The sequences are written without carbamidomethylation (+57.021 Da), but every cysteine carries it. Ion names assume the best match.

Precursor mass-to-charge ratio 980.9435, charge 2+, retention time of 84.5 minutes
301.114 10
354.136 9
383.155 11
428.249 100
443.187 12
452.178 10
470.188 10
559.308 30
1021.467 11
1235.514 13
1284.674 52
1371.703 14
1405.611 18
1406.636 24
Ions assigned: 559.308 = y5, 1235.514 = y11, 1405.611 = y13 +AV, 443.187 = b6, 354.136 = b5-H2O, 301.114 = internal AGGD
Best hit: AAGGDAIAVQADCSDPDSIK
Estimated confidence: 60%
Close rivals: none found
Neutral mass: 1959.872 Da

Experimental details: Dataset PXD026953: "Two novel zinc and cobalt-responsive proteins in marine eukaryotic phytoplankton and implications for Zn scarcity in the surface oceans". Recorded for this sample: organism: Thalassiosira pseudonana; strain: CCMP1335; material: whole cells; treatment: zinc added (no cobalt); time: log phase; medium: EDTA-buffered trace metal seawater medium. Digestion protease: trypsin. The peptides were measured on Q Exactive.